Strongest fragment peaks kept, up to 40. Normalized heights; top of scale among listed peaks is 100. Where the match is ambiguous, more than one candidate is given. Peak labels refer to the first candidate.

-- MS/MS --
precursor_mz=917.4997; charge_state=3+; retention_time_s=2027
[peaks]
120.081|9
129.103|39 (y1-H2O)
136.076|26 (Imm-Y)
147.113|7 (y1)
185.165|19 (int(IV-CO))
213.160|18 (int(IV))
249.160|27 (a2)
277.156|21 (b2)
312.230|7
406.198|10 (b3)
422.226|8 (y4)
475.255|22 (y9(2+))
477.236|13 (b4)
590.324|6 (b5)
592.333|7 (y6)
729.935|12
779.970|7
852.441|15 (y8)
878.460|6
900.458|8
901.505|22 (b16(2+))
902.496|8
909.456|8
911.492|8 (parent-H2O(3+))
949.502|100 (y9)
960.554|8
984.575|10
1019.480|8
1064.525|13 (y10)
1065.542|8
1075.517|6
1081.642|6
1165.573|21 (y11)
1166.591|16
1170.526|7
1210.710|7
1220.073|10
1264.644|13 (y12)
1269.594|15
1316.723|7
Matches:
- YLEALKIEKIDGIVTDPPYGISTSK | confident
PTMs: none
Chemical formula: C126H204N28O40
Calculated monoisotopic mass: 2749.4790 Da
Precursor mass error: -0.6 ppm
Intensity explained: 70%
Protein's organism: Methanococcus maripaludis
Measured neutral mass: 2749.477 Da
Residues the ladder does not order: Y1-L2, K6-I13, P18-Y19, G20-I21, S22-S24

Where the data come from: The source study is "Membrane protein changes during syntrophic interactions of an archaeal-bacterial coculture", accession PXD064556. The study's record names Nitratidesulfovibrio vulgaris str. Hildenborough and Methanococcus maripaludis S2. Protein digestion was performed with trypsin. The instrument in this experiment was Orbitrap Exploris 480; ions were fragmented by HCD.